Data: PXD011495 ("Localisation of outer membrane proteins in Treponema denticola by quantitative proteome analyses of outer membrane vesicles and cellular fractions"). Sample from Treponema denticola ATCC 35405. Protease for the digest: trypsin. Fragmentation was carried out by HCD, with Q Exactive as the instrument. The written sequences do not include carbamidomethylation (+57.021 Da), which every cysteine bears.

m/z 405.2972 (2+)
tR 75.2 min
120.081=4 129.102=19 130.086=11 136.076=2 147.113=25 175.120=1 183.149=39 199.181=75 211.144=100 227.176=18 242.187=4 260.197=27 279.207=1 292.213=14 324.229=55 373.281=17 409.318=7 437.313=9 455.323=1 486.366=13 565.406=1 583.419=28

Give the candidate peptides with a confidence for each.
LLPLILK (0.98)

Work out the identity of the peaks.
- 147.113: y1
- 260.197: y2
- 373.281: y3
- 486.366: y4
- 583.419: y5
- 292.213: y5++
- 227.176: b2
- 324.229: b3
- 437.313: b4
- 129.102: y1-H2O
- 130.086: y1-NH3
- 242.187: y2-H2O
- 199.181: a2
- 409.318: a4
- 183.149: internal-LP-CO
- 211.144: internal-LP

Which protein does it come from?
Uncharacterized protein (TDE_1941, Q73LC4), residues 177 to 183.

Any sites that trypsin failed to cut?
No.

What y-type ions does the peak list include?
y1, y2, y3, y4 and y5.